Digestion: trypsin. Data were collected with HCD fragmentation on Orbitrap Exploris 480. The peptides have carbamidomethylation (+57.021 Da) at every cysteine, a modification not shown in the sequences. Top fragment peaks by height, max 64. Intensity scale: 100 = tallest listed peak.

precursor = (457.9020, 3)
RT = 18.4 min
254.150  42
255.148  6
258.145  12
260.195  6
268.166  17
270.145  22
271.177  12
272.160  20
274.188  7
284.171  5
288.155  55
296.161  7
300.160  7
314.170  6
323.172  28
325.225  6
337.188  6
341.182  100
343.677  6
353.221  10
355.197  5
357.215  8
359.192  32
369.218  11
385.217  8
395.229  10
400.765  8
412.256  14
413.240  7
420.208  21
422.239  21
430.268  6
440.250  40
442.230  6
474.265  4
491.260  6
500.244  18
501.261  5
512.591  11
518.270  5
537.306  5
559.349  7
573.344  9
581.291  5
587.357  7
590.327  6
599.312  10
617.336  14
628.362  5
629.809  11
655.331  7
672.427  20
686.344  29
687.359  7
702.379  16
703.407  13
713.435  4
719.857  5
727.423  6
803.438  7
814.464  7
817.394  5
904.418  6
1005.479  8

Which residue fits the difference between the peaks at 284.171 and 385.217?
The spacing of 101.046 matches threonine (T), whose residue mass is 101.048.

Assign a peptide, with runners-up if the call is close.
LPGVTSMSVDTHK
Estimated confidence: 0.99

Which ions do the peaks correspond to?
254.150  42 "n/a"
255.148  6 "n/a"
258.145  12 "n/a"
260.195  6 "n/a"
268.166  17 "b3"
270.145  22 "n/a"
271.177  12 "n/a"
272.160  20 "n/a"
274.188  7 "n/a"
284.171  5 "y2"
288.155  55 "n/a"
296.161  7 "n/a"
300.160  7 "y5++"
314.170  6 "n/a"
323.172  28 "n/a"
325.225  6 "n/a"
337.188  6 "n/a"
341.182  100 "n/a"
343.677  6 "y6++"
353.221  10 "n/a"
355.197  5 "n/a"
357.215  8 "n/a"
359.192  32 "n/a"
369.218  11 "n/a"
385.217  8 "y3"
395.229  10 "n/a"
400.765  8 "n/a"
412.256  14 "n/a"
413.240  7 "n/a"
420.208  21 "y12+++"
422.239  21 "n/a"
430.268  6 "n/a"
440.250  40 "n/a"
442.230  6 "n/a"
474.265  4 "n/a"
491.260  6 "n/a"
500.244  18 "y4"
501.261  5 "n/a"
512.591  11 "n/a"
518.270  5 "n/a"
537.306  5 "b6-H2O"
559.349  7 "n/a"
573.344  9 "n/a"
581.291  5 "y11++"
587.357  7 "n/a"
590.327  6 "n/a"
599.312  10 "y5"
617.336  14 "n/a"
628.362  5 "n/a"
629.809  11 "y12++"
655.331  7 "n/a"
672.427  20 "n/a"
686.344  29 "b7"
687.359  7 "n/a"
702.379  16 "n/a"
703.407  13 "n/a"
713.435  4 "n/a"
719.857  5 "n/a"
727.423  6 "n/a"
803.438  7 "n/a"
814.464  7 "n/a"
817.394  5 "y7"
904.418  6 "y8"
1005.479  8 "y9"